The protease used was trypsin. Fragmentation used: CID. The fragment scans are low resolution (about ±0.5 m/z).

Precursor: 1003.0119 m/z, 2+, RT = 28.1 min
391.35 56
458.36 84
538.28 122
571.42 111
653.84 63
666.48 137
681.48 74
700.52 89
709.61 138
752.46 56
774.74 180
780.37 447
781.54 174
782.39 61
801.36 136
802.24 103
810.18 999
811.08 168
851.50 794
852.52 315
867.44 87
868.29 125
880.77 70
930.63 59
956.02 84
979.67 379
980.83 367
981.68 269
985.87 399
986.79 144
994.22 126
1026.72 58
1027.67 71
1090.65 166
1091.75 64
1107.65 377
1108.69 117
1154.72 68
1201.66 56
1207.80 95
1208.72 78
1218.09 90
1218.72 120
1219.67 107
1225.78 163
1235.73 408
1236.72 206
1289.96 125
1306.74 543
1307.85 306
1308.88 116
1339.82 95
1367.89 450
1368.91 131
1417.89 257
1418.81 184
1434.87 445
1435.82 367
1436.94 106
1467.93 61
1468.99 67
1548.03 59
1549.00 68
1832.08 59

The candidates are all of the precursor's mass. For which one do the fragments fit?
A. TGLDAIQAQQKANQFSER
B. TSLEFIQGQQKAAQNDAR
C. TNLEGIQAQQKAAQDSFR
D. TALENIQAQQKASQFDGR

A: TGLDAIQAQQKANQFSER.

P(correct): 99%
Peak annotations:
| m/z | ion |
|---|---|
| 391.35 | y_3+ |
| 458.36 | b_5+ |
| 538.28 | y_4+ |
| 571.42 | b_6+ |
| 653.84 | y_11++ |
| 666.48 | y_5+ |
| 681.48 | b_7-H2O+ |
| 752.46 | b_8-H2O+ |
| 774.74 | y_13++ |
| 780.37 | y_6+ |
| 781.54 | y_6+ isotope |
| 810.18 | y_14++ |
| 851.50 | y_7+ |
| 852.52 | y_7+ isotope |
| 867.44 | y_15++ |
| 979.67 | y_8+ |
| 994.22 | precursor-H2O++ |
| 1026.72 | b_10+ |
| 1090.65 | y_9-NH3+ |
| 1091.75 | y_9-NH3+ isotope |
| 1107.65 | y_9+ |
| 1108.69 | y_9+ isotope |
| 1154.72 | b_11+ |
| 1207.80 | b_12-H2O+ |
| 1218.72 | y_10-NH3+ |
| 1219.67 | y_10-NH3+ isotope |
| 1225.78 | b_12+ |
| 1235.73 | y_10+ |
| 1236.72 | y_10+ isotope |
| 1306.74 | y_11+ |
| 1307.85 | y_11+ isotope |
| 1339.82 | b_13+ |
| 1434.87 | y_12+ |
| 1435.82 | y_12+ isotope |
| 1467.93 | b_14+ |
| 1468.99 | b_14+ isotope |
| 1548.03 | y_13+ |
| 1549.00 | y_13+ isotope |